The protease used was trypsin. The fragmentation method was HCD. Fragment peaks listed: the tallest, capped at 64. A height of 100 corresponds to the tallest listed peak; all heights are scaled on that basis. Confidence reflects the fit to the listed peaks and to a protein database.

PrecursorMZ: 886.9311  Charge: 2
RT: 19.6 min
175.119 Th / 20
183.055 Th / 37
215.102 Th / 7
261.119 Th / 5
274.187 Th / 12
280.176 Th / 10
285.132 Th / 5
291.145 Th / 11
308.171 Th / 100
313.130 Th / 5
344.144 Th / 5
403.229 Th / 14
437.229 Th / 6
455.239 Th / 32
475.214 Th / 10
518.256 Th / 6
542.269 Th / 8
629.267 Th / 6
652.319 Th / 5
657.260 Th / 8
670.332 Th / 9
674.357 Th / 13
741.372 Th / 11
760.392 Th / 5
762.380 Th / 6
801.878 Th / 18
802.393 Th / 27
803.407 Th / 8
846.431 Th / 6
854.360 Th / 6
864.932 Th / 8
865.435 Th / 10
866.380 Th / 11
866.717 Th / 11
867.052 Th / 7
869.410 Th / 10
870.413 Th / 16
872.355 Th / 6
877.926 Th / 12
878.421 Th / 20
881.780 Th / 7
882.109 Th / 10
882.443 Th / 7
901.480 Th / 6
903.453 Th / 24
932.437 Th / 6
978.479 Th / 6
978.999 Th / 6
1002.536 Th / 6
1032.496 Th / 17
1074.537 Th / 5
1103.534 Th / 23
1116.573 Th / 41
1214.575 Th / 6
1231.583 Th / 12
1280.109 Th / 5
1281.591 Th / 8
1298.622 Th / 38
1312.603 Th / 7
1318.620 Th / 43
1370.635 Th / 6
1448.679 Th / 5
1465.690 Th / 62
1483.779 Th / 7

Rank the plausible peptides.
(ac)-KHFSQAEGSQLDEVR
P(correct): 99%

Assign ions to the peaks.
b2: 308.17
y13: 1465.69
y12: 1318.62
b3: 455.24
y8: 903.45
y10: 1103.53
y1: 175.12
parent-NH3^2+: 878.42
y14^2+: 801.88
y9: 1032.50
b7: 870.41
y3: 403.23
y11: 1231.58
y2: 274.19
parent-H2O^2+: 877.93
b6: 741.37
b2-NH3: 291.15
a2: 280.18
b5: 670.33
b4: 542.27
y4: 518.26
b3-H2O: 437.23
b12: 1370.64
y7: 846.43
int(DEV): 344.14
int(HF): 285.13
b5-H2O: 652.32

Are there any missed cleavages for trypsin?
1 (after K1).

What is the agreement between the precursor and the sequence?
Theoretical m/z = 886.9317, thus error = -0.7 ppm.